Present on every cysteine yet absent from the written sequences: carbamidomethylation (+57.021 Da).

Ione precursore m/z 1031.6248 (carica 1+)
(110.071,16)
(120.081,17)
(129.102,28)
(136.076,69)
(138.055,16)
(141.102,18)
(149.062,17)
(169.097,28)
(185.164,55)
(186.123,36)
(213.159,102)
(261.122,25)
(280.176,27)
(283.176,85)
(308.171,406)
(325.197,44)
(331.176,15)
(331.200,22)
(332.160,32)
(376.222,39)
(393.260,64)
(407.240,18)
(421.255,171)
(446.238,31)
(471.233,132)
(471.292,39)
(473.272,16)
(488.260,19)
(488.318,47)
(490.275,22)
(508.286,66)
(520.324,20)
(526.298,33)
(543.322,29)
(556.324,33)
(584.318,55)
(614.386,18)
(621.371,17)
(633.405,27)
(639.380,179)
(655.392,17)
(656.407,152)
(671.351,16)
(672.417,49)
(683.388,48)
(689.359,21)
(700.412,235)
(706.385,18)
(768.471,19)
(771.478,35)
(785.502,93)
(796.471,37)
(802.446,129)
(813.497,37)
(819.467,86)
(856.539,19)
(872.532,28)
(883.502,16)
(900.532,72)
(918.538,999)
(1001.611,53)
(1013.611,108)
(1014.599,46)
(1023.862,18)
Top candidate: VIYPARISL - 0.98
Modifications: none
Molecular formula: C49H82N12O12
Theoretical neutral mass: 1030.6175 Da
Intensity explained: 40%
Bonds covered: 7 of 8
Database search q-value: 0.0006
Measured neutral mass: 1030.618 Da
Labelled peaks: {"imm. Y": 136.076, "a2": 185.164, "b2": 213.159, "int(PAR)": 325.197, "int(YPA)": 332.160, "b3": 376.222, "y4-NH3": 471.292, "b4": 473.272, "int(YPAR)": 488.260, "y4": 488.318, "b5-H2O": 526.298, "y6-NH3": 639.380, "y6": 656.407, "a6": 672.417, "b6-NH3": 683.388, "b6": 700.412, "a7": 785.502, "b7-NH3": 796.471, "y7-NH3": 802.446, "b7": 813.497, "y7": 819.467, "a8": 872.532, "b8-NH3": 883.502, "b8": 900.532, "prec-H2O": 1013.611, "prec-NH3": 1014.599}

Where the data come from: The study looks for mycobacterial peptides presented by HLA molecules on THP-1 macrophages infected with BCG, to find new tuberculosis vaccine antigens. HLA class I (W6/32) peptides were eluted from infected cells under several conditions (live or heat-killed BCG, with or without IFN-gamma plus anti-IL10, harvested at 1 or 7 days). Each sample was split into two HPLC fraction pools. Sample details: organism: Homo sapiens infected with Mycobacterium bovis BCG; strain: THP-1; material: macrophage-like cells (PMA-differentiated); treatment: infection with BCG-GFP; extract: HLA class I-bound peptides (W6/32 immunoprecipitation); fraction: pooled even HPLC fractions. Digestion protocol: none (no protease). The instrument in this experiment was Orbitrap Fusion Lumos.